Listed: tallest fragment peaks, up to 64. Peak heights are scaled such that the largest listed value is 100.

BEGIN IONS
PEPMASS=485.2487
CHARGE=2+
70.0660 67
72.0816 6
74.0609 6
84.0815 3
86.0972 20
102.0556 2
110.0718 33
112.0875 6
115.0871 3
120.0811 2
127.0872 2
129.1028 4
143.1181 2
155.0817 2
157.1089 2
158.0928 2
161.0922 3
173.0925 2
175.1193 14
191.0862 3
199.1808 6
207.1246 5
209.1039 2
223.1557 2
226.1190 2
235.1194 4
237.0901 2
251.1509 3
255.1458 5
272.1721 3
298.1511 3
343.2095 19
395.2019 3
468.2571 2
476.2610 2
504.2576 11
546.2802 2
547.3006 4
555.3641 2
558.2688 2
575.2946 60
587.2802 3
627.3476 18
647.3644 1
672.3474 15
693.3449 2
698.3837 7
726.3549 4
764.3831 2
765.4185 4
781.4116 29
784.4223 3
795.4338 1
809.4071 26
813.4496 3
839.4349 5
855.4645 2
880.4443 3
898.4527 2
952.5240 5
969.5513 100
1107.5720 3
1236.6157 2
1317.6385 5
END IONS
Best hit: RFAEAPHAA
Estimated confidence: 0.99
Also possible: none close
Elemental formula: C43H64N14O12
Intensity explained: 47%
Backbone bonds with an ion: 5 of 8
Organism: Streptomyces rimosus
Measured neutral mass: 968.483 Da
Order taken from the database: R1-E4
Labelled peaks: {"70.0660": "P immonium", "102.0556": "E immonium", "110.0718": "H immonium", "112.0875": "R-NH3 immonium", "120.0811": "F immonium", "161.0922": "y2", "298.1511": "y3", "395.2019": "y4", "476.2610": "a4", "504.2576": "b4", "547.3006": "a5", "558.2688": "b5-NH3", "575.2946": "b5", "672.3474": "b6", "781.4116": "a7", "809.4071": "b7", "880.4443": "b8"}

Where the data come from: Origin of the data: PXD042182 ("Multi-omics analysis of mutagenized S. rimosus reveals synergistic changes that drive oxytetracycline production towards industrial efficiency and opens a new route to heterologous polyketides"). Species of origin: Streptomyces rimosus subsp. rimosus. Experimental condition: material: cells. Proteins were cut into peptides with trypsin. The instrument used was Q Exactive HF. Fragments with a clear isotope pattern were recalculated as singly charged ions.